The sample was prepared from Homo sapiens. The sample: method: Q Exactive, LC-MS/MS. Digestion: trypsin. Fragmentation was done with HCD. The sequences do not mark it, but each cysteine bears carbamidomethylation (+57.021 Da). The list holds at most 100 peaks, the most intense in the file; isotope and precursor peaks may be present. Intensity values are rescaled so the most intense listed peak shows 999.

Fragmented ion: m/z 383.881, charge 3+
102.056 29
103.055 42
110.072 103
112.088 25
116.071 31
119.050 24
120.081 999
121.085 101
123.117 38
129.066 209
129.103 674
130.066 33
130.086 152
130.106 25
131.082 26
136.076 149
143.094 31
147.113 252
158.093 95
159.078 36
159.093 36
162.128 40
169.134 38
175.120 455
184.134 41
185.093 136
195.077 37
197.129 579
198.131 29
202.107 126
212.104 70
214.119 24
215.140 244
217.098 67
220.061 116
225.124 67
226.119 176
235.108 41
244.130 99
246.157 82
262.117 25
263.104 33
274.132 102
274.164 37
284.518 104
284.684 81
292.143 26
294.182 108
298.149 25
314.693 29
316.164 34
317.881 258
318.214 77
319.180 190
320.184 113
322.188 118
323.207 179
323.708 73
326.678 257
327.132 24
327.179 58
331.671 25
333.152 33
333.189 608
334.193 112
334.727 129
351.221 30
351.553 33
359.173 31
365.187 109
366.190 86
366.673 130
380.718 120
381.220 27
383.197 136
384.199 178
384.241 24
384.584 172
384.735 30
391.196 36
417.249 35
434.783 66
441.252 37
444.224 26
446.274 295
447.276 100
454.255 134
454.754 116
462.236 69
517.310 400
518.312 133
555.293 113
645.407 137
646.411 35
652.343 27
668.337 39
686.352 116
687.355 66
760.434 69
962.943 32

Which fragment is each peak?
102.056 a1, 112.088 imm(R-17), 120.081 imm(F), 121.085 imm(F) M+1, 131.082 int. SA-28, 158.093 y1-17, 159.078 int. SA, 175.120 y1, 215.140 a2, 225.124 b2-18, 235.108 int. FD-28, 244.130 int. DK, 246.157 y2, 263.104 int. FD, 314.693 y6-17^2+, 316.164 y3-17, 323.207 y6^2+, 323.708 y6^2+ M+1, 333.189 y3, 334.193 y3 M+1, 380.718 y7^2+, 381.220 y7^2+ M+1, 391.196 int. FDK, 446.274 y4, 447.276 y4 M+1, 454.255 y8^2+, 454.754 y8^2+ M+1, 462.236 int. FDKA, 517.310 y5, 518.312 y5 M+1, 645.407 y6, 646.411 y6 M+1, 686.352 b6-18, 687.355 b6-18 M+1, 760.434 y7

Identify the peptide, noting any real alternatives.
EIFDKAISAR
Conf.: 0.99

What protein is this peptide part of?
Bifunctional epoxide hydrolase 2 (EPHX2, P34913), residues 90 to 99.